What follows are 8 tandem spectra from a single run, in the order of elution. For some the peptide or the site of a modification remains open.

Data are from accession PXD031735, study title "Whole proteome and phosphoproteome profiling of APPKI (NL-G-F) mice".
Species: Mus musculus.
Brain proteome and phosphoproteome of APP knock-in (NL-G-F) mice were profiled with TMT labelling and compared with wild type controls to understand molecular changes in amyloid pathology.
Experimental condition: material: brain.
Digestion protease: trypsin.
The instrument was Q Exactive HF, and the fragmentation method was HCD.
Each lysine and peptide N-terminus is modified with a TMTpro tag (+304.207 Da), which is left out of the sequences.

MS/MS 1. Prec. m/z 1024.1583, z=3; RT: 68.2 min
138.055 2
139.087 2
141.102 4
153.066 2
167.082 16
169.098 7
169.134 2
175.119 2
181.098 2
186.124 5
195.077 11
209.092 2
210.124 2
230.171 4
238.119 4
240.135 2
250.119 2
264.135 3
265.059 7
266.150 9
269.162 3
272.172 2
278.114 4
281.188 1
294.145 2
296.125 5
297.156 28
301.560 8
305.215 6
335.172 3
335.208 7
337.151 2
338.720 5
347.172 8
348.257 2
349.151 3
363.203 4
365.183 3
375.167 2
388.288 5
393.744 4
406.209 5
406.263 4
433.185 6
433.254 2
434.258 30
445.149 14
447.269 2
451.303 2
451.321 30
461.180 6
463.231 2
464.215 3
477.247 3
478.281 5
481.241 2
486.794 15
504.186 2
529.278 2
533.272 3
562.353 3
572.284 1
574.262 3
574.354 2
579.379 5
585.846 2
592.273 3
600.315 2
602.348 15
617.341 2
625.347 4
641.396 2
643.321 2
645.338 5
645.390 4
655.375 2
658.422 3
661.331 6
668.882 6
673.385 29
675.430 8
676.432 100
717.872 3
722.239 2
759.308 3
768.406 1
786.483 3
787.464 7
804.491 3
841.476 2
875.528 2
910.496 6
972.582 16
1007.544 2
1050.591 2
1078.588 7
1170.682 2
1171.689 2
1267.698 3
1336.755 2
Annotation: {"451.321": "y1", "579.379": "y2", "676.432": "y3", "338.720": "y3 2+", "804.491": "y4", "875.528": "y5", "972.582": "y6", "486.794": "y6 2+", "1170.682": "y8", "585.846": "y8 2+", "717.872": "y10 2+", "434.258": "b1", "602.348": "b3", "673.385": "b4", "841.476": "b6", "562.353": "y2-NH3", "658.422": "y3-H2O", "786.483": "y4-H2O", "787.464": "y4-NH3", "478.281": "y6-NH3 2+", "1336.755": "y10-H3PO4", "668.882": "y10-H3PO4 2+", "655.375": "b4-H2O", "910.496": "b7-H3PO4", "1007.544": "b8-H3PO4", "1078.588": "b9-H3PO4", "406.263": "a1", "574.354": "a3", "645.390": "a4", "141.102": "PA-CO internal", "169.098": "PA internal", "240.135": "PAA internal", "265.059": "S(ph)P internal", "266.150": "PAP internal", "297.156": "PAQ internal", "461.180": "PS(ph)PV internal", "504.186": "PAS(ph)PA internal", "305.215": "tag ion", "1171.689": "y8 isotope"}
Top candidate: EPAAPAS(ph)PAPS(ph)PVPS(ph)PTPAQPQK, probability 95%
Mods: phosphorylation on S7, phosphorylation on S11 and phosphorylation on S15; Calculated monoisotopic mass: 3069.4512 Da; Mass error: +0.6 ppm; Bond coverage: 12 of 22; Taxon: Mus musculus; Precursor neutral mass: 3069.453 Da

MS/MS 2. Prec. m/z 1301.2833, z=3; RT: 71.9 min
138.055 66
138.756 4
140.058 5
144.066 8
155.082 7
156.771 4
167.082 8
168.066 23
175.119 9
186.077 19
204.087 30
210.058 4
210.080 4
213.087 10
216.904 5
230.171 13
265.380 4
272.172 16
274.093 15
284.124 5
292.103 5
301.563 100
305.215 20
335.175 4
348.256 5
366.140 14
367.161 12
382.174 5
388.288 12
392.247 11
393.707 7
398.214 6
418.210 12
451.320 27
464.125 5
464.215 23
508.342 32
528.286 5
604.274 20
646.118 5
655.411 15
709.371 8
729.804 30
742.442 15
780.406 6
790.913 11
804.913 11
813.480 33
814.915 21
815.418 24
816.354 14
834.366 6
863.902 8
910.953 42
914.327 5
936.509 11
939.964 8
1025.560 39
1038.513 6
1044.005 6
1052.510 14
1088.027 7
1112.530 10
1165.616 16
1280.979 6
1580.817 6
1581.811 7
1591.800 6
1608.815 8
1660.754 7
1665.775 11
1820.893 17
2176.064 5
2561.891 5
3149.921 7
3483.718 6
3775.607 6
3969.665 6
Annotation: {"451.320": "y1", "508.342": "y2", "655.411": "y3", "742.442": "y4", "813.480": "y5", "1025.560": "y7", "863.902": "y14 2+", "392.247": "b1", "709.371": "b4", "780.406": "b5", "936.509": "b6", "1608.815": "b14", "804.913": "b14 2+", "1820.893": "b16", "910.953": "b16 2+", "1052.510": "b19 2+", "1088.027": "b20 2+", "1165.616": "y9-H3PO4", "814.915": "y14-H3PO4 2+", "1591.800": "b14-NH3", "1044.005": "b19-NH3 2+", "1580.817": "a14", "284.124": "GPE internal", "367.161": "PDGP internal", "464.215": "PPGPD internal", "305.215": "tag ion", "815.418": "y14-H3PO4 2+ isotope", "1581.811": "a14 isotope"}
Top candidate: SSTEARPGTSTAGTPDGPEAPPGPDAS(ph)PDASFGK at M+1, probability 90%
Mods: phosphorylation on S27; Calculated monoisotopic mass: 3899.8348 Da; Bond coverage: 14 of 33; Taxon: Mus musculus; Precursor neutral mass: 3900.828 Da (M+1 peak)

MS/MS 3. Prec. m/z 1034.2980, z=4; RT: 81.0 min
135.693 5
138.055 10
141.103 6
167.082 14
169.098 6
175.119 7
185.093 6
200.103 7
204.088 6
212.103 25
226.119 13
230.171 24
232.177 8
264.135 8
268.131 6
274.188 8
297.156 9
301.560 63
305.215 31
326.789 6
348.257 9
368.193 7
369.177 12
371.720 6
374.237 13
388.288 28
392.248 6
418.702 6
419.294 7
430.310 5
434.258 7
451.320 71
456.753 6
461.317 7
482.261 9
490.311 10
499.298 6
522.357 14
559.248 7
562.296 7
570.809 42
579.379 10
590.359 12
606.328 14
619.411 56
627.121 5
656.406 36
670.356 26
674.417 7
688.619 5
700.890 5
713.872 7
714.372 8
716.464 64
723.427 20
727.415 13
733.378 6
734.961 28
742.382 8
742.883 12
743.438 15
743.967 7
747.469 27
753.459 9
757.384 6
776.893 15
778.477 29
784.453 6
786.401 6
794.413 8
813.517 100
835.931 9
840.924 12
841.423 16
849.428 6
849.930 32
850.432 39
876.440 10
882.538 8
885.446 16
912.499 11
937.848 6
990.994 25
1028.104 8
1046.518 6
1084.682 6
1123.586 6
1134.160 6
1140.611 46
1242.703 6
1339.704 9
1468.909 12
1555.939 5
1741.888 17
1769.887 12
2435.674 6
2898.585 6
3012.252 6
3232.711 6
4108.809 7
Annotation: {"451.320": "y1", "522.357": "y2", "619.411": "y3", "716.464": "y4", "813.517": "y5", "461.317": "b1", "590.359": "b2", "727.415": "b3", "912.499": "b5", "456.753": "b5 2+", "1140.611": "b7", "570.809": "b7 2+", "606.328": "b8 2+", "1339.704": "b9", "670.356": "b9 2+", "713.872": "b10 2+", "742.382": "b11 2+", "849.930": "b13 2+", "1769.887": "b14", "885.446": "b14 2+", "990.994": "b16 2+", "882.538": "y6-H3PO4", "1468.909": "y9-H3PO4", "734.961": "y9-H3PO4 2+", "1555.939": "y10-H3PO4", "778.477": "y10-H3PO4 2+", "1028.104": "y15-H3PO4 2+", "1123.586": "b7-NH3", "562.296": "b7-NH3 2+", "733.378": "b11-H2O 2+", "776.893": "b12-H2O 2+", "840.924": "b13-H2O 2+", "841.423": "b13-NH3 2+", "876.440": "b14-H2O 2+", "1741.888": "a14", "141.103": "AP-CO internal", "167.082": "PS-H2O internal", "169.098": "AP internal", "185.093": "PS internal", "200.103": "AQ internal", "212.103": "PN internal", "297.156": "QAP internal", "674.417": "SPGK internal", "794.413": "KS(ph)PP internal", "305.215": "tag ion", "714.372": "b10 2+ isotope", "742.883": "b11 2+ isotope", "850.432": "b13 2+ isotope"}
Top candidate: REHANIDAQSGSQAPNPSTTISPGKS(ph)PPPAK at M+1, probability 98%
Mods: phosphorylation on S26; Calculated monoisotopic mass: 4132.1524 Da; Bond coverage: 17 of 30; Taxon: Mus musculus; Precursor neutral mass: 4133.163 Da (M+1 peak)

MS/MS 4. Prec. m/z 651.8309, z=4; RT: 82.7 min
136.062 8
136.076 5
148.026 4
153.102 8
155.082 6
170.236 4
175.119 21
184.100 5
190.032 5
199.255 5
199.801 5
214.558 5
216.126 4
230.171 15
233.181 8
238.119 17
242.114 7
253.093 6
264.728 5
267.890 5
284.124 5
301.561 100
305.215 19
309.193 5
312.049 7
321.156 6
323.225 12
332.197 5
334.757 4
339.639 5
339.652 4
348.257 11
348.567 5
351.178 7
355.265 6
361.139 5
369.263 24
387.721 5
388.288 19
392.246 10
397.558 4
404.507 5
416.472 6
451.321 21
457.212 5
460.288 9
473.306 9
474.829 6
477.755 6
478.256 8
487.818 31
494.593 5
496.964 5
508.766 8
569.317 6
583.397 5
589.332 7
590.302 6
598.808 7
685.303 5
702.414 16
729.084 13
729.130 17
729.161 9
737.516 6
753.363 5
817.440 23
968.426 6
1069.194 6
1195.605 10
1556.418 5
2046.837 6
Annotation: {"175.119": "y1", "460.288": "y4", "589.332": "y5", "702.414": "y6", "817.440": "y7", "477.755": "y8 2+", "1195.605": "y11", "737.516": "b1", "369.263": "b1 2+", "487.818": "b4-H3PO4 2+", "242.114": "PGS internal", "305.215": "tag ion", "478.256": "y8 2+ isotope"}
Top candidate: KPGT(ph)PGT(ph)PGSHDLETALR at M+2, probability 95%
Mods: phosphorylation on T4 and phosphorylation on T7; Calculated monoisotopic mass: 2601.2850 Da; Bond coverage: 8 of 17; Precursor neutral mass: 2603.294 Da (M+2 peak)

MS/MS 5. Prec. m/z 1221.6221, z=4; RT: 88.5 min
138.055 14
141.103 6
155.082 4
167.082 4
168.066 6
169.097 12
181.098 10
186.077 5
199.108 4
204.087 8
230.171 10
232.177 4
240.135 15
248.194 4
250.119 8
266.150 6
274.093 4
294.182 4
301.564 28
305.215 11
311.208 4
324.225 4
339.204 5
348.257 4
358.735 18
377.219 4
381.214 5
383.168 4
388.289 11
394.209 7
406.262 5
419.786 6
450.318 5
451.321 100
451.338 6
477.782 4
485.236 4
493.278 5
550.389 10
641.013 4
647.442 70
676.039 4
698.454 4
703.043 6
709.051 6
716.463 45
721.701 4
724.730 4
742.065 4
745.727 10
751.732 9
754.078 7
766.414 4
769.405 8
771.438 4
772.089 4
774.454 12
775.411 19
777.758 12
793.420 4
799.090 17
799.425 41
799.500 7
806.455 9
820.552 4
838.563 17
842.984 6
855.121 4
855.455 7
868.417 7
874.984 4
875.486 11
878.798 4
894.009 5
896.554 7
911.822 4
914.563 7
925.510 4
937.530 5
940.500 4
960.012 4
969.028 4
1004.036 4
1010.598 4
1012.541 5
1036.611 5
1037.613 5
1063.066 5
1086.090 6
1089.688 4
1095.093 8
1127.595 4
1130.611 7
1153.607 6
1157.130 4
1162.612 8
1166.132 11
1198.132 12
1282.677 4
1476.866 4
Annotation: {"451.321": "y1", "550.389": "y2", "647.442": "y3", "324.225": "y3 2+", "1012.541": "y6", "406.262": "b1", "838.563": "b2", "419.786": "b2 2+", "806.455": "b10 2+", "874.984": "b11 2+", "925.510": "b12 2+", "969.028": "b13 2+", "1063.066": "b15 2+", "709.051": "b15 3+", "751.732": "b16 3+", "1162.612": "b17 2+", "775.411": "b17 3+", "1198.132": "b18 2+", "799.090": "b18 3+", "855.121": "b20 3+", "878.798": "b21 3+", "911.822": "b22 3+", "716.463": "y4-H3PO4", "358.735": "y4-H3PO4 2+", "914.563": "y6-H3PO4", "820.552": "b2-H2O", "1089.688": "b5-CH4SO", "1476.866": "b9-CH4SO", "960.012": "b13-H2O 2+", "1004.036": "b14-NH3 2+", "1153.607": "b17-H2O 2+", "141.103": "AP-CO internal", "169.097": "AP internal", "181.098": "PT-H2O internal", "199.108": "PT internal", "240.135": "AAP internal", "339.204": "PAAV internal", "305.215": "tag ion", "799.425": "b18 3+ isotope", "855.455": "b20 3+ isotope", "875.486": "b11 2+ isotope"}
Top candidate: TKPM(ox)ASVSNAHTSSTQAAPAAVTAPTLSSNQGT(ph)PTS(ph)PVK at M+1, probability 45%; alternatively TKPM(ox)ASVSNAHTSSTQAAPAAVTAPTLS(ph)SNQGTPTS(ph)PVK at M+1, probability 10%; alternatively TKPM(ox)ASVSNAHTSSTQAAPAAVTAPTLSS(ph)NQGTPTS(ph)PVK at M+1, probability 10%; alternatively TKPM(ox)ASVSNAHTSSTQAAPAAVT(ph)APTLSSNQGTPTS(ph)PVK at M+1, probability 10%; alternatively something else, probability 25%
Same sequence; the site is what is uncertain.
Precursor neutral mass: 4882.459 Da (M+1 peak)

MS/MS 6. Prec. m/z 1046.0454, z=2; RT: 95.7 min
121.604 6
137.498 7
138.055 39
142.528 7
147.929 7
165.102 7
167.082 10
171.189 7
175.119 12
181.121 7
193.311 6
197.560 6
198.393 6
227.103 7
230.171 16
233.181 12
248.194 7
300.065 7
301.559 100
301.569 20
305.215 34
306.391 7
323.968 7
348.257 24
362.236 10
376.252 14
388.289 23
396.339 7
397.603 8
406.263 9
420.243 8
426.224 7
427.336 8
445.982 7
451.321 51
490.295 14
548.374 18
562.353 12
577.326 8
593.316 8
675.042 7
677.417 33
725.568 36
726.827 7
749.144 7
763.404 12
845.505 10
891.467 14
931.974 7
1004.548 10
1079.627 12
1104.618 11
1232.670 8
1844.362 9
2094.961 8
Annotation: {"451.321": "y1", "677.417": "y3", "376.252": "b1", "490.295": "b2", "577.326": "b3", "763.404": "b4", "891.467": "b5", "1004.548": "b6", "1232.670": "b8", "562.353": "y2-H2O", "348.257": "a1", "305.215": "tag ion"}
Top candidate: ANSWQLVET(ph)PEK at M+1, probability 99%
Mods: phosphorylation on T9; Calculated monoisotopic mass: 2089.0742 Da; Bond coverage: 9 of 11; Taxon: Mus musculus; Precursor neutral mass: 2090.076 Da (M+1 peak)

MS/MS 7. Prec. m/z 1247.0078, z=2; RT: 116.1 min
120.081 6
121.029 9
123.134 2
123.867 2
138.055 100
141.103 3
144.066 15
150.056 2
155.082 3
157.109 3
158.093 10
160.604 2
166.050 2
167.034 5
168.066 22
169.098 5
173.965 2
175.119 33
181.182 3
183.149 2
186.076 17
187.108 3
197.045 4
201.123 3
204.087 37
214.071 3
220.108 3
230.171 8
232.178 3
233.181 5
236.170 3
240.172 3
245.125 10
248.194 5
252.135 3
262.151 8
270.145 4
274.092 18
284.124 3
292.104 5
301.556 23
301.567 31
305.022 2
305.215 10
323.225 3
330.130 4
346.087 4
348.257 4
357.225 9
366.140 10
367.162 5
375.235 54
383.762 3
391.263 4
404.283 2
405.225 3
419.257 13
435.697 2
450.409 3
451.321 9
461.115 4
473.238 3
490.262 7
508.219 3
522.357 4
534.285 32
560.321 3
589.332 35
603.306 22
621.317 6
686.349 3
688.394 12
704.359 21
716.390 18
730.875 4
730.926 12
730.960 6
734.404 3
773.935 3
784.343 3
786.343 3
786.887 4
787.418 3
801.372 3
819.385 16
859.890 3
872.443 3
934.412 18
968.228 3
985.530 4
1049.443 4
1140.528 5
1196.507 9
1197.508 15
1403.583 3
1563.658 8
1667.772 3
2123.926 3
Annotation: {"175.119": "y1", "262.151": "y2", "375.235": "y3", "490.262": "y4", "589.332": "y5", "704.359": "y6", "819.385": "y7", "934.412": "y8", "1049.443": "y9", "1196.507": "y10", "419.257": "b1", "534.285": "b2", "621.317": "b3", "734.404": "b4", "157.109": "y1-H2O", "158.093": "y1-NH3", "245.125": "y2-NH3", "357.225": "y3-H2O", "473.238": "y4-NH3", "686.349": "y6-H2O", "801.372": "y7-H2O", "603.306": "b3-H2O", "716.390": "b4-H2O", "391.263": "a1", "201.123": "SL internal", "330.130": "DDV internal", "346.087": "DDD internal", "461.115": "DDDD internal", "120.081": "imm(F)", "305.215": "tag ion", "1197.508": "y10 isotope"}
Top candidate: NDSLS(ph)S(ph)LDFDDDDVDLSR at M+1, probability 95%
Mods: phosphorylation on S5 and phosphorylation on S6; Calculated monoisotopic mass: 2491.0001 Da; Bond coverage: 14 of 17; Taxon: Mus musculus; Precursor neutral mass: 2492.001 Da (M+1 peak)

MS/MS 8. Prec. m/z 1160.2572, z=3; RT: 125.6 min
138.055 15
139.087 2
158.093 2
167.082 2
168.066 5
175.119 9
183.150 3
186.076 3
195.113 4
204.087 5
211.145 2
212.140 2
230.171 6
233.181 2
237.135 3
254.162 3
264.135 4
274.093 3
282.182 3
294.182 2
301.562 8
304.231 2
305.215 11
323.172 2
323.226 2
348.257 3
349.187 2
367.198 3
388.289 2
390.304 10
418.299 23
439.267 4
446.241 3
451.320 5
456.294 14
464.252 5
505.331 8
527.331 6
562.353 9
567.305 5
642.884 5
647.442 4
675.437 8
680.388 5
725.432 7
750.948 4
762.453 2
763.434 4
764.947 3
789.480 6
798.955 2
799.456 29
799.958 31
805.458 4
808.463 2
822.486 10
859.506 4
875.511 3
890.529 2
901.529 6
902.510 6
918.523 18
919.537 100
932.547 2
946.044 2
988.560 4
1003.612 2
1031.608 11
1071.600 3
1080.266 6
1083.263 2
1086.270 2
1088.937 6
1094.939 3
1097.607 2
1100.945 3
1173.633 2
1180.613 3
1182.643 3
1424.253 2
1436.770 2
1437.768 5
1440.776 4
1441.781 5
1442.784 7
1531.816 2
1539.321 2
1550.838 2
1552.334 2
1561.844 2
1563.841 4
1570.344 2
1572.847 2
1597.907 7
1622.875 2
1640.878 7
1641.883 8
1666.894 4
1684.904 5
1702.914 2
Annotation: {"175.119": "y1", "456.294": "y4", "527.331": "y5", "725.432": "y7", "822.486": "y8", "919.537": "y9", "418.299": "b1", "505.331": "b2", "562.353": "b3", "675.437": "b4", "789.480": "b5", "918.523": "b6", "1031.608": "b7", "642.884": "b9 2+", "764.947": "b11 2+", "158.093": "y1-NH3", "439.267": "y4-NH3", "805.458": "y8-NH3", "901.529": "y9-H2O", "902.510": "y9-NH3", "988.560": "y10-H3PO4", "1684.904": "y17-H3PO4", "1597.907": "b12-H3PO4", "799.456": "b12-H3PO4 2+", "946.044": "b15-H3PO4 2+", "390.304": "a1", "647.442": "a4", "890.529": "a6", "1003.612": "a7", "183.150": "IP-CO internal", "195.113": "PP internal", "211.145": "IP internal", "254.162": "PR internal", "282.182": "APL internal", "294.182": "PPV internal", "367.198": "PPTA internal", "464.252": "PPPTA internal", "305.215": "tag ion", "799.958": "b12-H3PO4 2+ isotope"}
Top candidate: LSGINEIPRPFS(ph)PPVTSNTS(ph)PPPTAPLAR at M+1, probability 90%
Mods: phosphorylation on S12 and phosphorylation on S20; Calculated monoisotopic mass: 3476.7431 Da; Bond coverage: 15 of 28; Taxon: Mus musculus; Precursor neutral mass: 3477.750 Da (M+1 peak)